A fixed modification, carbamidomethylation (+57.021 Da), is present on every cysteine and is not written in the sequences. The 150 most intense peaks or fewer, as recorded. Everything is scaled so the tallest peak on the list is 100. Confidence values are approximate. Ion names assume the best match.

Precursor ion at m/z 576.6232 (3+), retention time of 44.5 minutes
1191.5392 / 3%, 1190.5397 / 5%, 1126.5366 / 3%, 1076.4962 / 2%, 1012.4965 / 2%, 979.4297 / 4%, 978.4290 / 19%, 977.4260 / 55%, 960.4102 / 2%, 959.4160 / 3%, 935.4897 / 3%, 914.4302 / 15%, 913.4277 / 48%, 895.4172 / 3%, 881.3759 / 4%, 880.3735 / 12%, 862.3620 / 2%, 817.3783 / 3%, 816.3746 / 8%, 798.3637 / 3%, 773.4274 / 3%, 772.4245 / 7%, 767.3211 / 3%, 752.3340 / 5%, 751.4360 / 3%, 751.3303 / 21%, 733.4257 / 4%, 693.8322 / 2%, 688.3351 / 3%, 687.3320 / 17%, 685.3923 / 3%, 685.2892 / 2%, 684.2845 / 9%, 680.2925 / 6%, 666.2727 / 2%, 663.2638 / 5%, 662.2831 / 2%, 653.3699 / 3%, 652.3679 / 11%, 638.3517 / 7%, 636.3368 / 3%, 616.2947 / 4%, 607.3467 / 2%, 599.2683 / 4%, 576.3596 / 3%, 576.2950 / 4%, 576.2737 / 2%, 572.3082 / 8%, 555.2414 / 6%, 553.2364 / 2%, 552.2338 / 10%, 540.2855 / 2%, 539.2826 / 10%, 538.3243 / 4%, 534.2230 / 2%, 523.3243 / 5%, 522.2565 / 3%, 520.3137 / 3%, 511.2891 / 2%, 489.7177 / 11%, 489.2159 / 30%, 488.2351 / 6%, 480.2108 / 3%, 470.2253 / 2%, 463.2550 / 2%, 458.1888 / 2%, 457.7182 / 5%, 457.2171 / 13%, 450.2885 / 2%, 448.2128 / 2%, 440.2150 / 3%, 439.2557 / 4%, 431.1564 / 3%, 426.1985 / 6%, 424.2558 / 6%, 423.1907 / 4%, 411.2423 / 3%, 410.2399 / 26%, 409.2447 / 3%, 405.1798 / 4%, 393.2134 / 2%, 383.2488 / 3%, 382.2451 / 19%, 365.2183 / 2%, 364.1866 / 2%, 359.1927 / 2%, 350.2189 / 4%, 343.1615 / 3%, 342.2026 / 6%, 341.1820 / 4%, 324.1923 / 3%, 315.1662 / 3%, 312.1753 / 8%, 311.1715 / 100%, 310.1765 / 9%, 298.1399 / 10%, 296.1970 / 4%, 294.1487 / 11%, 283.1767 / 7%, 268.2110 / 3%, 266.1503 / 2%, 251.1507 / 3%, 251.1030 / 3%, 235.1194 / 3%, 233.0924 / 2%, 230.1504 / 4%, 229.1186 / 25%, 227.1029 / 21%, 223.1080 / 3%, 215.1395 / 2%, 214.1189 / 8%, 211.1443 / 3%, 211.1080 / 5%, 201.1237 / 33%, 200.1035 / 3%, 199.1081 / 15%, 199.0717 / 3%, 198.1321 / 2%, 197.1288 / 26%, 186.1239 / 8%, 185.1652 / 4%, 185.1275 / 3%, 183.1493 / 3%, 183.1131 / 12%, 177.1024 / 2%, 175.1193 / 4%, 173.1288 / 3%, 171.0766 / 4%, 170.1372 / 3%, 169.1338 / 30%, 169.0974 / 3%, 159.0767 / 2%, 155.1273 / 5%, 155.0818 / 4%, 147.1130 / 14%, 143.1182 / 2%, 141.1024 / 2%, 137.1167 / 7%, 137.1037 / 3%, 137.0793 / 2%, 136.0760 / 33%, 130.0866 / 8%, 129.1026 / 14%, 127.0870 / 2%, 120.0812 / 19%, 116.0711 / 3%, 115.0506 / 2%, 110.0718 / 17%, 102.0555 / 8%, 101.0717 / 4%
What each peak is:
- y1, 147.1130
- y2, 294.1487
- y3, 423.1907
- y4, 552.2338
- y5, 680.2925
- y6, 751.3303
- y7, 880.3735
- y8, 977.4260
- y8++, 489.2159
- y9, 1076.4962
- y10, 1190.5397
- y12++, 693.8322
- b2, 229.1186
- b3, 342.2026
- b4, 439.2557
- b5, 538.3243
- b6, 652.3679
- b7, 751.4360
- y1-H2O, 129.1026
- y1-NH3, 130.0866
- y2-CH4SO, 230.1504
- y3-CH4SO, 359.1927
- y3-H2O, 405.1798
- y4-CH4SO, 488.2351
- y4-H2O, 534.2230
- y5-CH4SO, 616.2947
- y5-H2O, 662.2831
- y5-NH3, 663.2638
- y6-CH4SO, 687.3320
- y7-CH4SO, 816.3746
- y7-H2O, 862.3620
- y8-CH4SO, 913.4277
- y8-H2O, 959.4160
- y8-CH4SO++, 457.2171
- y8-H2O++, 480.2108
- y9-CH4SO, 1012.4965
- y10-CH4SO, 1126.5366
- b2-H2O, 211.1080
- b3-H2O, 324.1923
- b5-H2O, 520.3137
- b7-H2O, 733.4257
- a1, 102.0555
- a2, 201.1237
- internal PEA, 298.1399
- internal PVN, 311.1715
- internal PVNV, 410.2399
- internal IPVN, 424.2558
- internal PEAQ, 426.1985
- internal NVPE, 440.2150
- internal EAQE, 458.1888
- internal PEAQE, 555.2414
- internal PVNVPE, 636.3368
- internal PEAQEE, 684.2845
- Q immonium, 101.0717
- internal PVN isotope, 312.1753
- internal PVNV isotope, 411.2423
- y8-CH4SO++ isotope, 457.7182
- y8++ isotope, 489.7177
- y4 isotope, 553.2364
- b6 isotope, 653.3699
- internal PEAQEE isotope, 685.2892
- y6-CH4SO isotope, 688.3351
- y6 isotope, 752.3340
- y7-CH4SO isotope, 817.3783
- y7 isotope, 881.3759
- y8-CH4SO isotope, 914.4302
- y8 isotope, 978.4290
- y8 2nd isotope, 979.4297
- y10 isotope, 1191.5392
Likeliest peptide: EVIPVNVPEAQEEM(+15.99)K [secure]
Modifications: oxidation on M14
Precursor error: +1.7 ppm
Bond coverage: 13 of 14
Observed mass: 1726.848 Da

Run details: Material from Homo sapiens was analysed. Conditions of this sample: strain: HEK293; material: cells; method: SILAC labelling; fraction: 09. Proteins were proteolysed with trypsin. Spectra were acquired by HCD fragmentation.